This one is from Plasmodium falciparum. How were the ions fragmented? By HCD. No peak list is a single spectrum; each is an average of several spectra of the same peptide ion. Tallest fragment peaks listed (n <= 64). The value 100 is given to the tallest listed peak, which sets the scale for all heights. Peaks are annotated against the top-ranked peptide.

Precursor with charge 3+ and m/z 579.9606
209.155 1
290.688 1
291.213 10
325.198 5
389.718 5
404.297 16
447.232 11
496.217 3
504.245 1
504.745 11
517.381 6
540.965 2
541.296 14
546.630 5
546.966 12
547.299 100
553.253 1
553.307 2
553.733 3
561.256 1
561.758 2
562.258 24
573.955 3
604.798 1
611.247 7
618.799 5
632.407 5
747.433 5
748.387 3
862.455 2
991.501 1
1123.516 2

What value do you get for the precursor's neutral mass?
Result 1736.860 Da; calc: (m/z − 1.00728) × 3.

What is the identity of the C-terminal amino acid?
It is lysine (K).

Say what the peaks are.
y1 = 291.213 | y2 = 404.297 | y3 = 517.381 | y4 = 632.407 | y5 = 747.433 | y6 = 862.455 | y7 = 991.501 | b1^2 = 209.155 | b2^2 = 290.688 | b5^2 = 496.217 | b6^2 = 553.733 | b7^2 = 611.247 | b3-98^2 = 325.198 | b4-98^2 = 389.718 | b5-98^2 = 447.232 | b6-98^2 = 504.745 | b7-98 = 1123.516 | b7-98^2 = 562.258 | b8-98^2 = 618.799 | p-98^3 = 547.299 | p-18^3 = 573.955

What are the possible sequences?
[iTRAQ4plex]-K[iTRAQ4plex]YS[Phospho]EDDDIIK[iTRAQ4plex] (prob. 99%)

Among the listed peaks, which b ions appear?
b1, b2, b5, b6 and b7.

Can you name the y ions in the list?
y1, y2, y3, y4, y5, y6 and y7.

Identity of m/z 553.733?
m/z 553.733 corresponds to b6^2, i.e. the first 6 residues (KYSEDD), charge 2+.